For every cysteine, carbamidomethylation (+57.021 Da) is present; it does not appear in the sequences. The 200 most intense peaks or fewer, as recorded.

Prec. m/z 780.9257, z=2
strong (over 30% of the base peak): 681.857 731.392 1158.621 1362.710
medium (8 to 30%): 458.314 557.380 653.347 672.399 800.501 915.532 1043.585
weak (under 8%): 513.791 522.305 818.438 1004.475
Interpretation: VVGFDQDKDVAVLR
ID confidence: confident, 99%
Alternatives: none close
Mass error: +3.9 ppm
Bond coverage: 10 of 13
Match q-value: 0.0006
Residues whose order the peaks leave open: A11-R14
Explained peaks: 1362.710 y12+, 681.857 y12++, 1158.621 y10+, 731.392 y13++, 915.532 y8+, 1043.585 y9+, 800.501 y7+, 672.399 y6+, 557.380 y5+, 653.347 y11++, 458.314 y4+, 513.791 y9-NH3++, 1004.475 b9+, 522.305 y9++

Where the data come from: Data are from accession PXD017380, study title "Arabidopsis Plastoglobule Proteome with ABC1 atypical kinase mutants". Sample species: Arabidopsis thaliana. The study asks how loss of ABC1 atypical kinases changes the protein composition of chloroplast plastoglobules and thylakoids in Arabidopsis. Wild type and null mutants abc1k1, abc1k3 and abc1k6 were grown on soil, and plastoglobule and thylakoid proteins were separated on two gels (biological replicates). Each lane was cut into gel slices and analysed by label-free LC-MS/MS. The sample: strain: Col-0; time: 2.5 weeks growth; medium: soil, 16 hour photoperiod. Protein cleavage by trypsin. The experiment used Q Exactive as its mass spectrometer.